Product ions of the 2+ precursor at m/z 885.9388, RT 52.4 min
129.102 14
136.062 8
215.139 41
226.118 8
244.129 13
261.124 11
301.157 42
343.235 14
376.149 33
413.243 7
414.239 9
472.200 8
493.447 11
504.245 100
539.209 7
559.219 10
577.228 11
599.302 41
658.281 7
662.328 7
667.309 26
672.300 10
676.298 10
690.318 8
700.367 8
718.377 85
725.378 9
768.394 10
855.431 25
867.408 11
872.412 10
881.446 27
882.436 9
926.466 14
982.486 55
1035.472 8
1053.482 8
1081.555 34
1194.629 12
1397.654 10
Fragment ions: 215.139 -> y_2+ +PV, 343.235 -> y_3+ +K, 718.377 -> y_6+ +PYD, 881.446 -> y_7+ +Y, 982.486 -> y_8+ +T, 1081.555 -> y_9+ +V, 1194.629 -> y_10+ +L, 577.228 -> b_6+, 690.318 -> b_7+ +L, 1053.482 -> b_10+ +VTY, 700.367 -> y_6-H2O+, 662.328 -> y_11-H2O++, 559.219 -> b_6-H2O+, 672.300 -> b_7-H2O+, 725.378 -> b_8-CH4SO+, 872.412 -> b_9-H2O+, 1035.472 -> b_10-H2O+, 244.129 -> int DK, 261.124 -> int M[Oxidation]L, 376.149 -> int PYD, 504.245 -> int PYDK, 539.209 -> int YPYD
Peptide call: LDGGSM[Oxidation]LVTYPYDKPV
Confidence: good
Chemical formula: C80H123N17O26S
Calculated monoisotopic mass: 1769.8546 Da
Precursor mass error: +4.8 ppm
Share of listed intensity explained: 66%
Cleavages seen: 7 of 15
Protein: Carboxypeptidase D (CPD, O75976)
Species: Homo sapiens

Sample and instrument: The sample was prepared from Homo sapiens. Recorded for this sample: strain: C1R.B*35:01; material: B-lymphoblastoid cells; genotype: transfected with HLA-B*35:01; treatment: uninfected; extract: HLA class I peptides immunopurified with W6/32 antibody; fraction: pool 4. Digestion protocol: none (no protease). The experiment used Q Exactive as its mass spectrometer.